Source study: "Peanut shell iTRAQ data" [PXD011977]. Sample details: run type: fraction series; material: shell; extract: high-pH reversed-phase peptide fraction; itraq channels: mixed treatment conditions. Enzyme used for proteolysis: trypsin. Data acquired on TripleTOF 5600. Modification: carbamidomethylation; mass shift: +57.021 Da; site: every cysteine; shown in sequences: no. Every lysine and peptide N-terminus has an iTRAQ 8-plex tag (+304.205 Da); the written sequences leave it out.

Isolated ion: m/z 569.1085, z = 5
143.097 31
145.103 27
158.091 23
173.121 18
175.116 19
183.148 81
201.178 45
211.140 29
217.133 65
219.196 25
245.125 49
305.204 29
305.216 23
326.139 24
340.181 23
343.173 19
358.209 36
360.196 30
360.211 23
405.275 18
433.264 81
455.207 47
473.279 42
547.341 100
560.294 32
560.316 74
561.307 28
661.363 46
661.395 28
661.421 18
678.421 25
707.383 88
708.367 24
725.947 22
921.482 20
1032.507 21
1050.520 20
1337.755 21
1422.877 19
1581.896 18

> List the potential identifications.
QLDKPFLMPIEDVFSIQGR (99%)

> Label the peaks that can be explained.
158.091  y_1-NH3
175.116  y_1
183.148  int(PI-CO)
211.140  int(PI)
217.133  int(PF-CO)
245.125  int(PF)
305.216  whole tag
340.181  int(PIE)
343.173  y_3-NH3
358.209  int(PFL)
360.196  y_3
405.275  a_1
433.264  b_1
455.207  int(PIED)
473.279  y_4
547.341  b_4 2+
560.316  y_5
661.395  b_3
661.421  int(LDK)
707.383  y_6
725.947  b_7 2+
921.482  y_8
1032.507  y_9-H2O
1050.520  y_9
1337.755  b_6
1581.896  b_8

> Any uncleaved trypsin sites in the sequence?
Zero.

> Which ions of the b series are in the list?
b1, b3, b4, b6, b7 and b8.

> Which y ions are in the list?
y1, y3, y4, y5, y6, y8 and y9.

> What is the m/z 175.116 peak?
At m/z 175.116: y_1, corresponding to the last residue (R), charge 1+.